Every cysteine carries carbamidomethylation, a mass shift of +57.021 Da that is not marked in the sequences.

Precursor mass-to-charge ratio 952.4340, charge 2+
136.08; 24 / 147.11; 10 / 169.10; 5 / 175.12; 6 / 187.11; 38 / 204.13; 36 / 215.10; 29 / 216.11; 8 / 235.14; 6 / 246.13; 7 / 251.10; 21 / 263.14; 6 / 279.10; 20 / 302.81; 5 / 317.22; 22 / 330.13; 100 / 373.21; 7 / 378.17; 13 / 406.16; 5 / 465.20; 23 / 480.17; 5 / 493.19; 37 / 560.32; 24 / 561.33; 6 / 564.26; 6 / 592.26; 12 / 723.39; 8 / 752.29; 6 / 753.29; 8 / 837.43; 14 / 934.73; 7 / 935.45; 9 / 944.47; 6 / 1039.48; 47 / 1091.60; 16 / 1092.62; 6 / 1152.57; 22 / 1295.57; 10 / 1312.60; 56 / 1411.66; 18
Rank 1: unidentified

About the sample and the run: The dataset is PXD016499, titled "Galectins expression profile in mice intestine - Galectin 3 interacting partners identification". The sample was prepared from Mus musculus. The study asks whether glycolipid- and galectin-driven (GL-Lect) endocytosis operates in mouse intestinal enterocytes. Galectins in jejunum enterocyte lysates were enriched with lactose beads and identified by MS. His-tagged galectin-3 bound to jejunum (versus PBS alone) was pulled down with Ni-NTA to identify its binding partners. Sample details: strain: C57BL/6; material: jejunum enterocytes. Proteolysis: trypsin. Fragmentation: HCD.